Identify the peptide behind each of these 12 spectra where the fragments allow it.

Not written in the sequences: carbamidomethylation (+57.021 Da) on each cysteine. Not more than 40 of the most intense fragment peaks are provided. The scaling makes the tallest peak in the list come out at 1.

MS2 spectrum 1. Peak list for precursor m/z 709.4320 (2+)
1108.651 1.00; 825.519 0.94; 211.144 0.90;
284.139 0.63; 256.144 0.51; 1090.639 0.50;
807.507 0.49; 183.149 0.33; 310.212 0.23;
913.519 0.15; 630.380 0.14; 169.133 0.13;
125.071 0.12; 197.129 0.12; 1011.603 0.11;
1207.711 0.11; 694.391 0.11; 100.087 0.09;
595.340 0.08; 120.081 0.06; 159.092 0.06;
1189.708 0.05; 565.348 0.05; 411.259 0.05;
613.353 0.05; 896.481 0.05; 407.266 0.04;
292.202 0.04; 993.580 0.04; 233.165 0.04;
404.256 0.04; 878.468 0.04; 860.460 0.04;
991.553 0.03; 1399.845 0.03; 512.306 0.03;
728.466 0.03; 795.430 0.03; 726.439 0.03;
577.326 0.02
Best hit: NKIKIIDFIWK
ID confidence: 0.60
Other candidates: n/a
Peak annotations: F immonium 120.081, W immonium 159.092, b7-H2O 2+ 404.256, b7-H2O 807.507, b7 825.519

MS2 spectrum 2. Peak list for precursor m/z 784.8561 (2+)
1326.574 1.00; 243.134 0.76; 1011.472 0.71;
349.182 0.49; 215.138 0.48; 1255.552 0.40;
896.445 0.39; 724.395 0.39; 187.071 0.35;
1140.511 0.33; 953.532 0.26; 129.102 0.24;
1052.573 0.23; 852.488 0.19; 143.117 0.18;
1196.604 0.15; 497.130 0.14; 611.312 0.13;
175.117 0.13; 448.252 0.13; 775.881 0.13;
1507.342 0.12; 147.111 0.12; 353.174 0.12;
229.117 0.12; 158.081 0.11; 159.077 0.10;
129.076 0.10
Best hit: IEADEDGDLYVSSR
ID confidence: 0.90
Other candidates: LEADEDGDLYVSSR (0.10)
These differ only by I and L, which have the same mass.
PTMs: none
Peak annotations for the leading candidate: int. AD-CO 159.077, y1 175.117, int. AD 187.071, a2 215.138, int. DL 229.117, b2 243.134, y3 349.182, y4 448.252, y5 611.312, y6 724.395, y8 896.445, y9 1011.472, y10 1140.511, y11 1255.552, y12 1326.574

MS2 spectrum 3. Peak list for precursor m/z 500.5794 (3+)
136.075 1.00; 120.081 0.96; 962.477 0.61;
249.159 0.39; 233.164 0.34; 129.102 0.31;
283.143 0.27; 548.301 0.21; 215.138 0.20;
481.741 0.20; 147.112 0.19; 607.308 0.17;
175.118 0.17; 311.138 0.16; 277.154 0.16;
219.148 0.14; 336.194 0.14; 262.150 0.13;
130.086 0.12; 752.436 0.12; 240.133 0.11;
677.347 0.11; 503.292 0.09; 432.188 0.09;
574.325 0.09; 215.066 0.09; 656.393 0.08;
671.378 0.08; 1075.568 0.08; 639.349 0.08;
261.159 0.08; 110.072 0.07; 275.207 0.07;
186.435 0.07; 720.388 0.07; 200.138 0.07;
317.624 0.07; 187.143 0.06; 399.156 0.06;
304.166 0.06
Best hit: YGSVRNAVDNYNK
ID confidence: 0.90
Other candidates: n/a
PTMs: none | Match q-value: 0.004
Peak annotations: y1-H2O 129.102, y1-NH3 130.086, Y immonium 136.075, y1 147.112, y2 261.159, b9 2+ 481.741, b6 677.347, b9 962.477

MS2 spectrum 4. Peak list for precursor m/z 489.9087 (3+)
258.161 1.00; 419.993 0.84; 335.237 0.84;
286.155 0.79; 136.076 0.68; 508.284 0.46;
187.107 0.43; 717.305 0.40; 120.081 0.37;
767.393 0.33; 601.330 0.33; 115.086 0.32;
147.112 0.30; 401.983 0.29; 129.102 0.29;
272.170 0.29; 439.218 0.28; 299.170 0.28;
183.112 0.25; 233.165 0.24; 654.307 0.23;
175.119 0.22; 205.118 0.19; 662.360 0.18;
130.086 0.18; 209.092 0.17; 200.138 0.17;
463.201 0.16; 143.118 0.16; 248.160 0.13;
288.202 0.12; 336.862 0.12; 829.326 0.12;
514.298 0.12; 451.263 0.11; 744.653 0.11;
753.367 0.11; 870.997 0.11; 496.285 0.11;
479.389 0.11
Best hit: QVALNPQYDYEK
ID confidence: 0.90
Other candidates: n/a
PTMs: none | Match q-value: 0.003
Peak annotations: y1-H2O 129.102, y1-NH3 130.086, Y immonium 136.076, y1 147.112, a2 200.138, b3 299.170, y3 439.218, y7-NH3 2+ 463.201, b5-H2O 508.284, y5 717.305

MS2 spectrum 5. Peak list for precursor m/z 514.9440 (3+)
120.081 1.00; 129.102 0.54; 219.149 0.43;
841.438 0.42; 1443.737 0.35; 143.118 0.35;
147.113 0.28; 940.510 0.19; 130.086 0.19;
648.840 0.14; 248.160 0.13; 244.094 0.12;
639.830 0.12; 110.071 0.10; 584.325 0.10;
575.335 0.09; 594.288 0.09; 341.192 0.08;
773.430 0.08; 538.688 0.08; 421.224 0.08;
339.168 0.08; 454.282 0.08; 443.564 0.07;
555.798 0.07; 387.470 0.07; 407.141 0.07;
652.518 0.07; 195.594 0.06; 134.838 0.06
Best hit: VFENLVHEVEVTK
ID confidence: 0.99
Other candidates: n/a
PTMs: none | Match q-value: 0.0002
Peak annotations: H immonium 110.071, F immonium 120.081, y1-H2O 129.102, y1-NH3 130.086, y1 147.113, a2 219.149, int. EN 244.094, y2 248.160, y7 2+ 421.224, y5 575.335, y10 2+ 584.325, b11-NH3 2+ 639.830, y11 2+ 648.840, y7 841.438, y8 940.510, y12 1443.737

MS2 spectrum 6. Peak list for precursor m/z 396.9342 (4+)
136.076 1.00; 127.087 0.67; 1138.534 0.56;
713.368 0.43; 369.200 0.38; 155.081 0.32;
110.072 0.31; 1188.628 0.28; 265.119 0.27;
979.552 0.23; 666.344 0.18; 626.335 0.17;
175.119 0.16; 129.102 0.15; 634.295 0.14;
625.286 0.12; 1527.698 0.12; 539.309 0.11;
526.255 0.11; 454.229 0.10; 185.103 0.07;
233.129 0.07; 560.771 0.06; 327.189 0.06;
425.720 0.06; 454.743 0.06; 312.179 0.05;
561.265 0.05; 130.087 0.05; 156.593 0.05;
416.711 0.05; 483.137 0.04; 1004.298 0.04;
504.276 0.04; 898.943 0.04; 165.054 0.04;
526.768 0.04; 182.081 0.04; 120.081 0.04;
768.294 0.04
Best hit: GPYESGSGHSSGLGHR
ID confidence: 0.99
Other candidates: n/a
PTMs: none | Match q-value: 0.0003
Peak annotations: H immonium 110.072, a2 127.087, Y immonium 136.076, b2 155.081, y2 2+ 156.593, y1 175.119, y3 2+ 185.103, y4-NH3 2+ 233.129, y2 312.179, y3 369.200, y8-H2O 2+ 416.711, y8 2+ 425.720, y9 2+ 454.229, y11 2+ 526.255, y5 539.309, y12-H2O 2+ 560.771, y12-NH3 2+ 561.265, y13-H2O 2+ 625.286, y6 626.335, y13 2+ 634.295, y7 713.368, y12 1138.534, y15 1527.698

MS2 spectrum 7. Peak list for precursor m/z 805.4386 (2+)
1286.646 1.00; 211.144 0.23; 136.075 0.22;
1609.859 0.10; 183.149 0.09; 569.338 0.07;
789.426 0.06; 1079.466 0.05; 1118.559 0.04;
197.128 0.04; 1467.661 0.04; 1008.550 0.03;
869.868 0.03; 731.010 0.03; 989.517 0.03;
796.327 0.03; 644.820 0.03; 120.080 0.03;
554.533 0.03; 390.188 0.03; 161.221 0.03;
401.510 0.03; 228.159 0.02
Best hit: IPIPAGSNAGYPLSPR
ID confidence: 0.90
Other candidates: n/a
PTMs: none | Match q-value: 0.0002
Peak annotations: Y immonium 136.075, a2 183.149, b2 211.144, y5 569.338, y7 789.426, y11 1118.559, y13 1286.646, precursor 1609.859

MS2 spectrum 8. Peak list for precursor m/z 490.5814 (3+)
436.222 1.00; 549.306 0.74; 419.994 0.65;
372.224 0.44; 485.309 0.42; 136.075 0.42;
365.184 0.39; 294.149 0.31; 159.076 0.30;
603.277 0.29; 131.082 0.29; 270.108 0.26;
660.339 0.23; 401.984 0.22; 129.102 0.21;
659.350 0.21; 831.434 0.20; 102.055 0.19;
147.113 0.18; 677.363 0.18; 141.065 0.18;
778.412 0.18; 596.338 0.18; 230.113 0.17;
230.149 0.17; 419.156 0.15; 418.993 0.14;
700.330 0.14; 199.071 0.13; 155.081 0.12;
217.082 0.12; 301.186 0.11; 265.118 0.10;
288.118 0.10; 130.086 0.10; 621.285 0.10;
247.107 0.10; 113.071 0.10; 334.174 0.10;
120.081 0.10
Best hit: ASEYGLATQIAAM[+15.9949]K
ID confidence: 0.99
Other candidates: n/a
PTMs: oxidation on M13 | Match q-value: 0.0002
Peak annotations: E immonium 102.055, y1-H2O 129.102, y1-NH3 130.086, a2 131.082, Y immonium 136.075, b2-H2O 141.065, y1 147.113, b2 159.076, int. SE-H2O 199.071, int. SE 217.082, int. TQ 230.113, y2-CH4SO 230.149, b3-H2O 270.108, b3 288.118, y2 294.149, y3-CH4SO 301.186, int. YGL 334.174, y3 365.184, y4-CH4SO 372.224, y4 436.222, y5-CH4SO 485.309, y5 549.306, b6-H2O 603.277, b6 621.285, y6-NH3 660.339, y6 677.363, y7 778.412, y8-H2O 831.434

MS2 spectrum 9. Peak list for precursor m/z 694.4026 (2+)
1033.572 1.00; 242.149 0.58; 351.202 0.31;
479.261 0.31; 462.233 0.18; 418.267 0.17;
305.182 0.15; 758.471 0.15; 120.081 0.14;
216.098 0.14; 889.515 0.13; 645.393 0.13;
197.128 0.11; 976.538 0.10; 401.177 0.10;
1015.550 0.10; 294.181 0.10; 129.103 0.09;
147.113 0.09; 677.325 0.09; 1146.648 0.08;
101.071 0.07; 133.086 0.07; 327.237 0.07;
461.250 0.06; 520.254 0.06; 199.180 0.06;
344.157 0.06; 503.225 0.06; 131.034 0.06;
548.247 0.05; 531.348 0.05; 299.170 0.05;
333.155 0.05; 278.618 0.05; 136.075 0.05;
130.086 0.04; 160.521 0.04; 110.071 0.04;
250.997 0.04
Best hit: AGLIGSMLNIIGTK
ID confidence: 0.99
Other candidates: n/a
PTMs: none | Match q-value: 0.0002
Peak annotations: a2 101.071, y1-H2O 129.103, y1-NH3 130.086, y1 147.113, b3 242.149, y3 305.182, y4 418.267, y5 531.348, y6 645.393, y7 758.471, y8 889.515, y9 976.538, y10-H2O 1015.550, y10 1033.572, y11 1146.648

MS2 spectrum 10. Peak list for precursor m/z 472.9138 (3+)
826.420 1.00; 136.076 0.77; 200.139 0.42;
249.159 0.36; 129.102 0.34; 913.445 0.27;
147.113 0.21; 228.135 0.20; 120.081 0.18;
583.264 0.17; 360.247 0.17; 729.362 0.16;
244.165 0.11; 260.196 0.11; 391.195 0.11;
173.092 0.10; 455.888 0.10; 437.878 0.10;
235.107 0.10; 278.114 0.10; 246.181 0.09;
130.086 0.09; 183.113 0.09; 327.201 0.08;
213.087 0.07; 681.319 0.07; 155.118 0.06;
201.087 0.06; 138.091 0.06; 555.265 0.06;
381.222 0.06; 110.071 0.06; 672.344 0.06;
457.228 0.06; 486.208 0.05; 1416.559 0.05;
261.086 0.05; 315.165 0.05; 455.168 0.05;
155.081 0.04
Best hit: LYNISPGYQHPK
ID confidence: 0.98
Other candidates: n/a
PTMs: none | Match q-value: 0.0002
Peak annotations: H immonium 110.071, y1-H2O 129.102, y1-NH3 130.086, Y immonium 136.076, y1 147.113, int. PG 155.081, int. NI-CO 200.139, int. NI 228.135, y2 244.165, a2 249.159, int. YN 278.114, int. NIS 315.165, y3 381.222, b3 391.195, y8 2+ 457.228, int. GYQH 486.208, int. PGYQH 583.264, y5 672.344, y6 729.362, y7 826.420, y8 913.445

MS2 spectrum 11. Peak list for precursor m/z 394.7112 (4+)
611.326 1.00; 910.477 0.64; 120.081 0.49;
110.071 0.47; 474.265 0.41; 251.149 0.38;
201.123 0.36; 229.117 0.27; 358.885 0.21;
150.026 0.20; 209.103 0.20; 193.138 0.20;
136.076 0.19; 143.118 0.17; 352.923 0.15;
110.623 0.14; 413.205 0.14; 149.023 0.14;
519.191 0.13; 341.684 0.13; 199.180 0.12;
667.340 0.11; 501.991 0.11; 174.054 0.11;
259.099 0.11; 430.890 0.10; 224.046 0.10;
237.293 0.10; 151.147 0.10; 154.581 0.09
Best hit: LHNSTLDLAHALDR
ID confidence: 0.90
Other candidates: n/a
PTMs: none | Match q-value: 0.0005
Peak annotations: H immonium 110.071, int. LD-CO 201.123, int. AH 209.103, int. LD 229.117, b2 251.149, y6 2+ 341.684, y4 474.265, y5 611.326, y8 910.477

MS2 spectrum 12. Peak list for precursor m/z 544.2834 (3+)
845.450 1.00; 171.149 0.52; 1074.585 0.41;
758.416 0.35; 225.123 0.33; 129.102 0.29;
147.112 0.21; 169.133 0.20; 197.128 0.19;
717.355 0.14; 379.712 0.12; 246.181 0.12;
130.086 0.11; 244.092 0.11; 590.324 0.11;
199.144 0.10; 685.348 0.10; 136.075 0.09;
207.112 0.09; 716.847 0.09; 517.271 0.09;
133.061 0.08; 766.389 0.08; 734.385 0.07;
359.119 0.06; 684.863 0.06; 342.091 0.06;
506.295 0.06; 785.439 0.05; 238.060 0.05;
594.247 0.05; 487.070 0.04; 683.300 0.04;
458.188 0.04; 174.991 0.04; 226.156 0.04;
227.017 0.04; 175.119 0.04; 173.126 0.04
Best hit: VVDQDPKM[+15.9949]DELVVK
ID confidence: 0.90
Other candidates: n/a
PTMs: oxidation on M8 | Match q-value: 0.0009
Peak annotations: y1-H2O 129.102, y1-NH3 130.086, y1 147.112, a2 171.149, y3 2+ 173.126, b2 199.144, y2 246.181, int. DQD 359.119, int. VDQD 458.188, y12 2+ 716.847, y12 2+ isotope 717.355, y13-CH4SO 2+ 734.385, y13 2+ 766.389, y7-CH4SO 785.439, y9 1074.585

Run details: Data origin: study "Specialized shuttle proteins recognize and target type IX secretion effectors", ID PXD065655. Sample origin: Flavobacterium johnsoniae. Digestion enzyme: trypsin. Instrument used: Q Exactive Plus. Fragments with a clear isotope pattern were recalculated as singly charged ions.